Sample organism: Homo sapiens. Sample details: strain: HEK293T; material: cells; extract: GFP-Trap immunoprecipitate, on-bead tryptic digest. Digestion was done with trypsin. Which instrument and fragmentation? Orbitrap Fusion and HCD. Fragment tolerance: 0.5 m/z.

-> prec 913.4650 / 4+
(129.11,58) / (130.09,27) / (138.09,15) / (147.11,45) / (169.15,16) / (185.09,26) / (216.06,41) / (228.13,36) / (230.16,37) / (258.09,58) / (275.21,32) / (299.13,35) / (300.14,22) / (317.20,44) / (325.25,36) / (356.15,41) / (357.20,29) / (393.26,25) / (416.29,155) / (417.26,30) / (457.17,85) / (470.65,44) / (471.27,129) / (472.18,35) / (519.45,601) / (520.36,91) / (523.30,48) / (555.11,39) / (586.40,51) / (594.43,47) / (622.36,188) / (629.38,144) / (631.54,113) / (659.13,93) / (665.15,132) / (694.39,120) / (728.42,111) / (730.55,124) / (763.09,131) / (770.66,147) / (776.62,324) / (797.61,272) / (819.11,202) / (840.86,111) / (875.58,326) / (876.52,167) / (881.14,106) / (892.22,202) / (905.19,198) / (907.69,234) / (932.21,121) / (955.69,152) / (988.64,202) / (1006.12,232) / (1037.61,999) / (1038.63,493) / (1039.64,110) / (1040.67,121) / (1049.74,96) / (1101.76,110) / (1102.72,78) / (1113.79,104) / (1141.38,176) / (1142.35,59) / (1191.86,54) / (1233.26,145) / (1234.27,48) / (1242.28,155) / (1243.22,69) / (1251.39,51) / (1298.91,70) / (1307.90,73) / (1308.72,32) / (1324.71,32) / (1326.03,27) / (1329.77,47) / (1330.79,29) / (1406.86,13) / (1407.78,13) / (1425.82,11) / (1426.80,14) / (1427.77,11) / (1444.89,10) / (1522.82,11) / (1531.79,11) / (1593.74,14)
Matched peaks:
- y1-H2O, 129.11
- y1, 147.11
- b2, 228.13
- y2-H2O, 230.16
- y4, 416.29
- y4 M+1, 417.26
- y9(2+), 471.27
- y10(2+), 519.45
- a6, 629.38
- y7, 730.55
- b22(3+), 776.62
- b15(2+), 797.61
- b16(2+), 840.86
- b17(2+), 905.19
- b18(2+), 955.69
- b19(2+), 1006.12
- y10, 1037.61
- y10 M+1, 1038.63
- b20(2+), 1049.74
- b21(2+), 1113.79
- b24-H2O(2+), 1242.28
- b24(2+), 1251.39
- y13, 1324.71
- y14, 1425.82
- b15, 1593.74
Best match: VQEGKDSAHLM(+15.99)NGPISQTTSQTSSIPPLSQVPATK
Posterior probability: 0.99
Elemental formula: C154H256N44O56S
Theoretical neutral mass: 3649.8258 Da
Precursor error: +1.4 ppm
Matched intensity: 49%
Bond coverage: 15 of 34
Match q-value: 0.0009
Protein's organism: Homo sapiens
Observed mass: 3649.831 Da